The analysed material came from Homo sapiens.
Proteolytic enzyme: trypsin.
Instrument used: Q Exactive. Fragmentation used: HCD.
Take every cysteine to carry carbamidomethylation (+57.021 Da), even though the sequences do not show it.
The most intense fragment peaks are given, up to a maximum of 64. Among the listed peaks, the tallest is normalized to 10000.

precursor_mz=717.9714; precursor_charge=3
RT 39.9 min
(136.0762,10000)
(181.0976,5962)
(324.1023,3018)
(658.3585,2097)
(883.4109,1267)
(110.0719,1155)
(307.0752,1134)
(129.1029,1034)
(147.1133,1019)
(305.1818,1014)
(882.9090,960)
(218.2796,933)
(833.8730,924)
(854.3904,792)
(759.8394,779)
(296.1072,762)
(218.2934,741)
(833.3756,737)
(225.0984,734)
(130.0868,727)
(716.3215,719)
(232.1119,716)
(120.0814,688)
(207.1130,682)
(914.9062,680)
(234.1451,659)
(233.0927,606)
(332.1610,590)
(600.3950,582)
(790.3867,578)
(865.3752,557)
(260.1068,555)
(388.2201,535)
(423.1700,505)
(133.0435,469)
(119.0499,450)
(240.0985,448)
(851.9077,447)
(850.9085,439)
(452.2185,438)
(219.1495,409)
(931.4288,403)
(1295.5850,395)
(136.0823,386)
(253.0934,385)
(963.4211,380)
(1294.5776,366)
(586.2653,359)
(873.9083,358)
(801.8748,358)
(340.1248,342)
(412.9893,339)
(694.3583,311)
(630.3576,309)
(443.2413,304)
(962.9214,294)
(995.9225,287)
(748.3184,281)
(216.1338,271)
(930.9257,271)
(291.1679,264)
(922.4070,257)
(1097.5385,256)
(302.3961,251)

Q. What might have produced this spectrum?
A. YCVFSHDEM(ox)ICK(gg)M(ox)ASK (99%)

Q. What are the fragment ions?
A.
110.0719 → immonium H
120.0814 → immonium F
129.1029 → y1-H2O
130.0868 → y1-NH3
133.0435 → immonium C(cam)
136.0762 → immonium Y
147.1133 → y1
216.1338 → y2-H2O
225.0984 → SH internal
232.1119 → CV-CO internal
234.1451 → y2
253.0934 → HD internal
260.1068 → CV internal
296.1072 → a2
305.1818 → y3
324.1023 → b2
340.1248 → SHD internal
388.2201 → y4-CH4SO
423.1700 → b3
452.2185 → y4
630.3576 → y5-CH4SO
694.3583 → y5
716.3215 → y11-CH4SO^2+
748.3184 → y11^2+
790.3867 → y6-CH4SO
833.3756 → y13-CH4SO^2+
833.8730 → y13-CH4SO^2+ 13C
854.3904 → y6
865.3752 → y13^2+
882.9090 → y14-CH4SO^2+
883.4109 → y14-CH4SO^2+ 13C
914.9062 → y14^2+
1294.5776 → y10-CH4SO
1295.5850 → y10-CH4SO 13C

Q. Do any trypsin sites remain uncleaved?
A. None.